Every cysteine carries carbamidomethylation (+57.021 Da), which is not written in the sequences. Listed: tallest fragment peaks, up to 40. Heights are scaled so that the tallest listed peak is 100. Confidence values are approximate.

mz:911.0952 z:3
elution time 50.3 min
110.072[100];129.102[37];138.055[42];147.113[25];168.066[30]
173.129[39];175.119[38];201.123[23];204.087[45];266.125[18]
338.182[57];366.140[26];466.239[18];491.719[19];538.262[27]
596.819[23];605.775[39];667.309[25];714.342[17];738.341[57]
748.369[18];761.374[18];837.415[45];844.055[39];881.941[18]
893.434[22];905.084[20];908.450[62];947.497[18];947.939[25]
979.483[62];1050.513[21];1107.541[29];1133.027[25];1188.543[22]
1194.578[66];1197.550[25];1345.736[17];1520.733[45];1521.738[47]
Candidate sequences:
* TVHQNSVFHCPTQSQAAVAESFER with an M+1 precursor (0.90)
PTMs: only the fixed ones
Calculated monoisotopic mass: 2729.2616 Da
Share of listed intensity explained: 70%
Taxon: Homo sapiens
Precursor neutral mass: 2730.264 Da (M+1 peak)
Order taken from the database: T1-V2, N5-S6, V7-H9, P11-Q13, A19-E20, S21-E23
Matched peaks:
y1 +R	175.12
y4 +SFE	538.26
y6 +AE	738.34
y7 +V	837.42
y8 +A	908.45
y9 +A	979.48
y10 +Q	1107.54
y11 +S	1194.58
y14 +PTQ	1520.73
y20++	1133.03
y22+++ +HQ	844.06
b2 +TV	201.12
b3 +H	338.18
b4 +Q	466.24
b6 +NS	667.31
b9 +VFH	1050.51
b10++ +C	605.78
y21-NH3++	1188.54
b7-H2O	748.37
a2	173.13
parent-NH3+++	905.08
HQ internal	266.13
Imm-H	110.07
y14 isotope	1521.74

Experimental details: The sample was taken from Homo sapiens. Sample conditions: material: kidney tissue; method: LC-MS/MS, Q Exactive HF. Proteins were digested with trypsin. Fragmentation mode: HCD.